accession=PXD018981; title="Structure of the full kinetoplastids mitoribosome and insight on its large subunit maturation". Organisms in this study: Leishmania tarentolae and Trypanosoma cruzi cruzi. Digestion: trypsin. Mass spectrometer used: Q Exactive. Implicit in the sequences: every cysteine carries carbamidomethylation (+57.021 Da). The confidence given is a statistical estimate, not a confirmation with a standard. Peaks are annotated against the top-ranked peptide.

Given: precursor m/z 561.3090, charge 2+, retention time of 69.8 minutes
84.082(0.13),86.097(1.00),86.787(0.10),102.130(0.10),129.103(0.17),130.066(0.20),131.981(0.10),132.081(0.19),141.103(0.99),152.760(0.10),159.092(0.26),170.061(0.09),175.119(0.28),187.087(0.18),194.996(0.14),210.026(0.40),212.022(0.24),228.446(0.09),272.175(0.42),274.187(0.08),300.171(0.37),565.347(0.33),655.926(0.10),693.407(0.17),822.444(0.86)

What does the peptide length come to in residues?
8 residues.

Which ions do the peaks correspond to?
175.119: y1 +R
274.187: y2 +V
565.347: y4 +YK
693.407: y5 +Q
822.444: y6 +E
300.171: b2 +LW
272.175: a2
84.082: imm(K-NH3)
86.097: imm(L/I)
159.092: imm(W)

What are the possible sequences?
LWEQYKVR (0.99)

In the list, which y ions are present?
y1, y2, y4, y5 and y6.

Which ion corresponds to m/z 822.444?
The peak at m/z 822.444 is assigned to y6, which represents the last 6 residues (EQYKVR), charge 1+.